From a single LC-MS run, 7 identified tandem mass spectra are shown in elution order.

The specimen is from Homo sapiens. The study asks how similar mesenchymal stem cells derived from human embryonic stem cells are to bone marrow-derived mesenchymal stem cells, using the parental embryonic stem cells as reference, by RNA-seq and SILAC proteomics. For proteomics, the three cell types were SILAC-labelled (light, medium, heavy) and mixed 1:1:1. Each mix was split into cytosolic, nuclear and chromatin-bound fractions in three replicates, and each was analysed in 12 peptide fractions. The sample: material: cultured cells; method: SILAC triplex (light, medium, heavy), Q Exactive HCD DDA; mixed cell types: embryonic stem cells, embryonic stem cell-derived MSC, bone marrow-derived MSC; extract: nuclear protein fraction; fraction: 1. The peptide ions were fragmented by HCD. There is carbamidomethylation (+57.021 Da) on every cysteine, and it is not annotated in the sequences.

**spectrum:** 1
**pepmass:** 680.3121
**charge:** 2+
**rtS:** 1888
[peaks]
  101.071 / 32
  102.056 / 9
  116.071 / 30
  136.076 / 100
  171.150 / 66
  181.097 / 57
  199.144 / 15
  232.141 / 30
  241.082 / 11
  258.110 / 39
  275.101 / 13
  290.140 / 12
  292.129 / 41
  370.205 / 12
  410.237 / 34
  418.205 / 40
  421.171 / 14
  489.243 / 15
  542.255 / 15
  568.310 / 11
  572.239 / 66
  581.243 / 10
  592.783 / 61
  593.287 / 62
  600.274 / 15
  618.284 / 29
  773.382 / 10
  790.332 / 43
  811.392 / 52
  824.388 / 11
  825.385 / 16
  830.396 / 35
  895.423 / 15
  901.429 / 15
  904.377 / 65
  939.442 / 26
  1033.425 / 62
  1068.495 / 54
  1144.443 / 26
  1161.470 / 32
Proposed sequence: VVQENGDEAGEGR
Estimated probability: 0.99
Other possibilities: none
Neutral mass: 1358.610 Da
Matched peaks: y2 232.141, y4 418.205, y5 489.243, y6 618.284, y8 790.332, y9 904.377, y10 1033.425, y11 1161.470, y11²⁺ 581.243, b2 199.144, y6-H2O 600.274, y11-NH3 1144.443, y11-H2O²⁺ 572.239, a2 171.150, int. EAG 258.110, imm(Q) 101.071, imm(E) 102.056

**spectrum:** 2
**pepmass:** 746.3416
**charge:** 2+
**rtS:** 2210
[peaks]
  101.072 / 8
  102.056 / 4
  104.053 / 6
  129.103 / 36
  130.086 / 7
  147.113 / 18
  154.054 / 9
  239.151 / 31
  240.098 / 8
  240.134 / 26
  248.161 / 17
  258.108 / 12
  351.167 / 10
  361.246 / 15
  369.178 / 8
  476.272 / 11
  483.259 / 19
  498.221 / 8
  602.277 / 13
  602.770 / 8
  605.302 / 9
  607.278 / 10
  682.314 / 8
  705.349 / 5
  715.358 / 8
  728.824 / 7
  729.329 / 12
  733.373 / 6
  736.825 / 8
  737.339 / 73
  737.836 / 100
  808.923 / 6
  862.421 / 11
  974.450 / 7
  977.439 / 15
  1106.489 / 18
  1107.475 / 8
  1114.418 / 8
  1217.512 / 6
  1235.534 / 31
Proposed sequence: QKEEDEQEDLTK
Estimated probability: 0.99
Other possibilities: none
Neutral mass: 1490.669 Da
Matched peaks: y1 147.113, y2 248.161, y3 361.246, y4 476.272, y6 733.373, y7 862.421, y8 977.439, y9 1106.489, y10 1235.534, y11²⁺ 682.314, y1-H2O 129.103, y1-NH3 130.086, y6-H2O 715.358, y10-H2O 1217.512, b2-H2O 239.151, b2-NH3 240.134, b3-NH3 369.178, b4-NH3 498.221, b9-NH3 1114.418, a1 101.072, precursor-H2O²⁺ 737.339, precursor-NH3²⁺ 737.836, int. EQ-H2O 240.098, int. EQ 258.108, imm(E) 102.056

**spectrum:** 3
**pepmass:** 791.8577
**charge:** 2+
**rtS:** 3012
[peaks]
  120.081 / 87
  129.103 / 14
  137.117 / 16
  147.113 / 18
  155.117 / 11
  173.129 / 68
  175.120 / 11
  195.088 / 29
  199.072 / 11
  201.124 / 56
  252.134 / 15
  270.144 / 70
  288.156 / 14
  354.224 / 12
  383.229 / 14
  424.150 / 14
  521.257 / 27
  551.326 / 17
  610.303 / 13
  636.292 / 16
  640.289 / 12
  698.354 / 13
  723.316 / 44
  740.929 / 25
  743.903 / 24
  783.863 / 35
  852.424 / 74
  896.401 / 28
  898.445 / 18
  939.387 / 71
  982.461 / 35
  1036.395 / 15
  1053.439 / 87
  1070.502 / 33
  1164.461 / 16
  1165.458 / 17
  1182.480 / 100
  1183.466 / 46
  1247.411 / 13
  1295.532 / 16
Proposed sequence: LSSIENSESDSSEAK
Estimated probability: 0.99
Other possibilities: none
Neutral mass: 1581.701 Da
Matched peaks: y1 147.113, y5 521.257, y6 636.292, y7 723.316, y9 939.387, y10 1053.439, y11 1182.480, b2 201.124, b3 288.156, y1-H2O 129.103, y10-NH3 1036.395, y11-H2O 1164.461, y11-NH3 1165.458, b3-H2O 270.144, b4-H2O 383.229, a2 173.129

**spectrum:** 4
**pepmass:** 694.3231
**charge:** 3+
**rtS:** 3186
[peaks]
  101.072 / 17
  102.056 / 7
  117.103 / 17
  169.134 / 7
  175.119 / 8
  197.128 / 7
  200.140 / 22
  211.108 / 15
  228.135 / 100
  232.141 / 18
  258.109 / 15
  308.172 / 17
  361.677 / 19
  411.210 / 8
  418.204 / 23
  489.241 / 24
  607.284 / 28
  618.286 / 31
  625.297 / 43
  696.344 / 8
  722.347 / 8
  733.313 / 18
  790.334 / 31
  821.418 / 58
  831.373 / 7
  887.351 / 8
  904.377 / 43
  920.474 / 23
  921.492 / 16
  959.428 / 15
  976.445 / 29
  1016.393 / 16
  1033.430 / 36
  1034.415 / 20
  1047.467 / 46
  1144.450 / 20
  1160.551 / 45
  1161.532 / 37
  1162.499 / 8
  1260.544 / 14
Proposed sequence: AVHSTEPVVQENGDEAGEGR
Estimated probability: 0.99
Other possibilities: none
Neutral mass: 2079.947 Da
Matched peaks: y1 175.119, y2 232.141, y4 418.204, y5 489.241, y6 618.286, y7 733.313, y8 790.334, y9 904.377, y10 1033.430, y12 1260.544, b3 308.172, b6 625.297, b7 722.347, b7²⁺ 361.677, b8 821.418, b8²⁺ 411.210, b9 920.474, y9-NH3 887.351, y10-NH3 1016.393, y11-NH3 1144.450, b6-H2O 607.284, b11-NH3 1160.551, int. PV-CO 169.134, int. PV 197.128, int. VQ-CO 200.140, int. VQ 228.135, int. QE 258.109, imm(Q) 101.072, imm(E) 102.056

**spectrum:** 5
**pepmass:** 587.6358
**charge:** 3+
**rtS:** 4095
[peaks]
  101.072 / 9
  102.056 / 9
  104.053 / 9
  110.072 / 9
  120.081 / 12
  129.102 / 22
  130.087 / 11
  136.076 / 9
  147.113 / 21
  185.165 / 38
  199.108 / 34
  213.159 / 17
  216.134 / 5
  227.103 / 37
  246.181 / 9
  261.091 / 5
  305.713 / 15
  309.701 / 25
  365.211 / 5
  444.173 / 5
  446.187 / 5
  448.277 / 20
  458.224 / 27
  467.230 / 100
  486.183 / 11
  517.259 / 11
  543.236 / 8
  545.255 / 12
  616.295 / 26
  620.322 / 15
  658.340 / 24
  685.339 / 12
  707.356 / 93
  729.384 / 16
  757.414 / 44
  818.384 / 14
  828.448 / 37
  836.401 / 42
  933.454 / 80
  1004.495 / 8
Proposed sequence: VLSKDDVAPESGDTTVK
Estimated probability: 0.99
Other possibilities: none
Neutral mass: 1759.886 Da
Matched peaks: y1 147.113, y2 246.181, y4 448.277, y6 620.322, y7 707.356, y8 836.401, y9 933.454, y9²⁺ 467.230, y10 1004.495, b2 213.159, b6 658.340, b7 757.414, b8 828.448, y1-H2O 129.102, y1-NH3 130.087, y8-H2O 818.384, y9-H2O²⁺ 458.224, a2 185.165, int. PE-CO 199.108, int. SK 216.134, int. PE 227.103, int. SKDD 446.187, int. PESGD 486.183, imm(E) 102.056

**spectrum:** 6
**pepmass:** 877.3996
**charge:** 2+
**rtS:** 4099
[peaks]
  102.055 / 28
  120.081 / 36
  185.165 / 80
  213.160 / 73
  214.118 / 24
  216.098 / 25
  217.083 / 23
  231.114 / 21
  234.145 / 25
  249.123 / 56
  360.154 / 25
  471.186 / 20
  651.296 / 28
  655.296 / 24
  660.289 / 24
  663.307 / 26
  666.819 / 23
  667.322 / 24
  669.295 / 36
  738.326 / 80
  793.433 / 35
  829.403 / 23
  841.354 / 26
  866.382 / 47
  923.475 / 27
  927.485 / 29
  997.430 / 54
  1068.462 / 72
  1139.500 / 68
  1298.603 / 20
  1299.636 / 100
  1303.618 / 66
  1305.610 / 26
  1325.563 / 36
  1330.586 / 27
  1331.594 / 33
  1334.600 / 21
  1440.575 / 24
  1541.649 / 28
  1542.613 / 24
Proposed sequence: VLTN[Deamidated]GEAAMQSSNSESK
Estimated probability: 0.99
Other possibilities: none
Neutral mass: 1752.785 Da
Matched peaks: y2 234.145, y6 651.296, y7 738.326, y8 866.382, y9 997.430, y10 1068.462, y11 1139.500, y13 1325.563, y14 1440.575, y15 1541.649, b2 213.160, a2 185.165, int. QS 216.098, int. TN[Deamidated] 217.083, imm(E) 102.055

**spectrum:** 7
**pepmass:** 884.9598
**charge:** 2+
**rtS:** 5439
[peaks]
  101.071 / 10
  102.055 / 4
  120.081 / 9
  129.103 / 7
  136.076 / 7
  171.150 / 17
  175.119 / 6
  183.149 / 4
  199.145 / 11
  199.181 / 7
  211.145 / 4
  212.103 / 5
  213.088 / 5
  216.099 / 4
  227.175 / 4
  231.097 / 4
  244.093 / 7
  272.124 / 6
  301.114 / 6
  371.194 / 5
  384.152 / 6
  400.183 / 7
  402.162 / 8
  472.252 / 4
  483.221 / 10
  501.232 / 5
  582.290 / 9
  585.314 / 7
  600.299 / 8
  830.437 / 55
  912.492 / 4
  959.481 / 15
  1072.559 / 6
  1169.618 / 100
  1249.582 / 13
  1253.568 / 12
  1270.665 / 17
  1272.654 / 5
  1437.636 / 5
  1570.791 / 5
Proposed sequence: VVGDQTPIEPQTSIER
Estimated probability: 0.99
Other possibilities: none
Neutral mass: 1767.905 Da
Matched peaks: y1 175.119, y7 830.437, y8 959.481, y9 1072.559, y10 1169.618, y10²⁺ 585.314, y11 1270.665, y14 1570.791, b2 199.145, b4 371.194, b6 600.299, b6-H2O 582.290, a2 171.150, int. PI-CO 183.149, int. PI 211.145, int. DQ-CO 216.099, int. DQ 244.093, int. VGD 272.124, int. GDQ 301.114, int. VGDQ 400.183, int. GDQT 402.162, imm(Q) 101.071, imm(E) 102.055